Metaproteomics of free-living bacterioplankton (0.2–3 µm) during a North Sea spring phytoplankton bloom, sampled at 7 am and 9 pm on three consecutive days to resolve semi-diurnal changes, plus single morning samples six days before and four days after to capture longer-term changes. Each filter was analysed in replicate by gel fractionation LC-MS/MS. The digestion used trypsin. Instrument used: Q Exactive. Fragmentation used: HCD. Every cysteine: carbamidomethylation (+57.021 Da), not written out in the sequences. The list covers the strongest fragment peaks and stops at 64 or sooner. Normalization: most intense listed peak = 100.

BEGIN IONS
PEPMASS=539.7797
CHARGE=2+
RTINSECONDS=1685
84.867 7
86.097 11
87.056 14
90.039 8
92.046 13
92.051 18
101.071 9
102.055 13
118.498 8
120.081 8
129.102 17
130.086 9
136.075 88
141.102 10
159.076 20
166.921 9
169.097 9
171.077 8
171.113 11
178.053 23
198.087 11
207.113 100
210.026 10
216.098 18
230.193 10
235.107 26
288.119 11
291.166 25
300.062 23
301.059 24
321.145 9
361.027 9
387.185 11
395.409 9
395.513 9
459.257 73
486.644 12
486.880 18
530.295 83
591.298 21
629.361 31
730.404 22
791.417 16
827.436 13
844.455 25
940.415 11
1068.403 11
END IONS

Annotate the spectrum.
291.17 -> y3; 459.26 -> y5; 530.30 -> y6; 629.36 -> y7; 730.40 -> y8; 844.46 -> y9; 235.11 -> b2; 129.10 -> y1-H2O; 130.09 -> y1-NH3; 207.11 -> a2; 141.10 -> AP-CO internal; 159.08 -> AS internal; 169.10 -> AP internal; 171.11 -> VA internal; 198.09 -> NT-H2O internal; 216.10 -> NT internal; 87.06 -> imm N; 136.08 -> imm Y

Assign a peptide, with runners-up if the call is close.
AYNTVAPASGK - 99%

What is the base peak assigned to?
The ion at m/z 207.113 is a2, corresponding to the first 2 residues (AY), charge 1+, minus CO.